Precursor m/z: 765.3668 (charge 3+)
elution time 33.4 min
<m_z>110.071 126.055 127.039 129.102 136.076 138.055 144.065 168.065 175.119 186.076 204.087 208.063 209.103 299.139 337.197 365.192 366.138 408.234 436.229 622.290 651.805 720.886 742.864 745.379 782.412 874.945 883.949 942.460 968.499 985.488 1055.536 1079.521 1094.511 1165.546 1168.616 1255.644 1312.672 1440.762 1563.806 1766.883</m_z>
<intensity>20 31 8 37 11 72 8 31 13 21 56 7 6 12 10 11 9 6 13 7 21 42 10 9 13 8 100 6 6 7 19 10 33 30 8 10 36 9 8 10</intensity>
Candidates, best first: none found

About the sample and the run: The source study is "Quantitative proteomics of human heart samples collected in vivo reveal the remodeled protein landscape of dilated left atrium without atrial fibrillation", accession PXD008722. The sample material stems from Homo sapiens. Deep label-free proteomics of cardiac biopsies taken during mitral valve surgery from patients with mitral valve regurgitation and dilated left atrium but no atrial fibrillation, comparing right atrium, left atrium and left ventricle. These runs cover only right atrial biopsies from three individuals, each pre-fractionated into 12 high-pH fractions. Conditions of this sample: material: right atrium biopsy; clinical group: mitral valve regurgitation; fraction: 5. Enzyme: trypsin. Measured on Q Exactive (HCD).